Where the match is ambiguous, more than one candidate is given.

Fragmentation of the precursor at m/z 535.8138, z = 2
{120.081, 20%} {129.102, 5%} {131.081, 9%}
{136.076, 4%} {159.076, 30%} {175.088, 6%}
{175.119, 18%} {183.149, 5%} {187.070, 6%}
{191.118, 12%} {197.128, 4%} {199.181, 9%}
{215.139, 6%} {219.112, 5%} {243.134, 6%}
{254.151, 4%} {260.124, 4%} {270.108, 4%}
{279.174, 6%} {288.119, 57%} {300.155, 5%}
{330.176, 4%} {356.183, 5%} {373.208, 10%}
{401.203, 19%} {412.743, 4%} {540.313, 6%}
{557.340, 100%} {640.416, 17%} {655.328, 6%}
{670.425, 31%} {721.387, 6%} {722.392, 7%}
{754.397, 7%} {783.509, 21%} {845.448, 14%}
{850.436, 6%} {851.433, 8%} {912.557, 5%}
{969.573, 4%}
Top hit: TGEIIPITAR 99%
Share of listed intensity explained: 70%
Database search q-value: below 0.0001
Organism: Cupriavidus metallidurans
Matched peaks: 557.340 = y5 | 288.119 = b3 | 670.425 = y6 | 159.076 = b2 | 783.509 = y7 | 401.203 = b4 | 175.119 = y1 | 373.208 = a4 | 131.081 = a2 | 243.134 = EI internal | 279.174 = y5(2+) | 540.313 = y5-17 | 187.070 = GE internal | 215.139 = IT internal | 300.155 = GEI internal | 912.557 = y8 | 330.176 = y3-17 | 260.124 = a3 | 197.128 = IT-18 internal | 969.573 = y9 | 270.108 = b3-18

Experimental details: In terms of species, the sample is from Cupriavidus metallidurans CH34. Sample conditions: medium: Tris-buffered mineral salt medium with sodium gluconate. The peptides come from proteins digested with trypsin. The peptide ions were fragmented by HCD; the mass spectrometer was Orbitrap Exploris 480.